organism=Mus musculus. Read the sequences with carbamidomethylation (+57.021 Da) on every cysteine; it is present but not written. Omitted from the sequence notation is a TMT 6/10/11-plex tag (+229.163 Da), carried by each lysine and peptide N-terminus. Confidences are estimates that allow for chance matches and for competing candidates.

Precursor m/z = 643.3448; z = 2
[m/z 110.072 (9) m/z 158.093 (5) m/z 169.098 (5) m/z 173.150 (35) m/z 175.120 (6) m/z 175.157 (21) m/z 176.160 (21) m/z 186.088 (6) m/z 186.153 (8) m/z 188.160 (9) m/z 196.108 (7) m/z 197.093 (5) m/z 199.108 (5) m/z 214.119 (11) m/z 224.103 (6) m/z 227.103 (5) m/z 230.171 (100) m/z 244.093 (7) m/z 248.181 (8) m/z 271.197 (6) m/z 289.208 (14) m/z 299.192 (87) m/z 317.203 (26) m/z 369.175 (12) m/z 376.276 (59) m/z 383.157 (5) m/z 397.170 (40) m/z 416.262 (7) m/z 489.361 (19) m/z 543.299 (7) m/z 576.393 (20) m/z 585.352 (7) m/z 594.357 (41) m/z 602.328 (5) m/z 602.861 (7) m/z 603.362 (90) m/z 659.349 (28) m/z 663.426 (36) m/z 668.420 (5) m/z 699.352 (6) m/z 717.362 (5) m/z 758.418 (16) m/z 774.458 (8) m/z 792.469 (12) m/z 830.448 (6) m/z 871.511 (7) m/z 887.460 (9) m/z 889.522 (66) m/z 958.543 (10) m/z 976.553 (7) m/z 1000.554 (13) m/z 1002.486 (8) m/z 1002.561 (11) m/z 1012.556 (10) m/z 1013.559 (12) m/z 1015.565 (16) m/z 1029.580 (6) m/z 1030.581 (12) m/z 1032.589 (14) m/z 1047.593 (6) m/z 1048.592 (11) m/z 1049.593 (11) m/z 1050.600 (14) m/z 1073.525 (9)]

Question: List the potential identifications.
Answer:
1. S(ph)PESSIK, 0.99

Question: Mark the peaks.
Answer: whole tag (230.17); a1 (369.18); y1 (376.28); b1 (397.17); y2 (489.36); y3 (576.39); prec-H3PO4 2+ (594.36); y4 (663.43); b5-H3PO4 (699.35); y5-H2O (774.46); y5 (792.47); y6-H2O (871.51); y6 (889.52)

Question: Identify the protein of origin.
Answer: REST corepressor 1 (Rcor1, Q8CFE3), residues 454 to 460.

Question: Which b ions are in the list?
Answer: b1.

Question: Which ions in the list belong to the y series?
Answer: y1, y2, y3, y4, y5 and y6.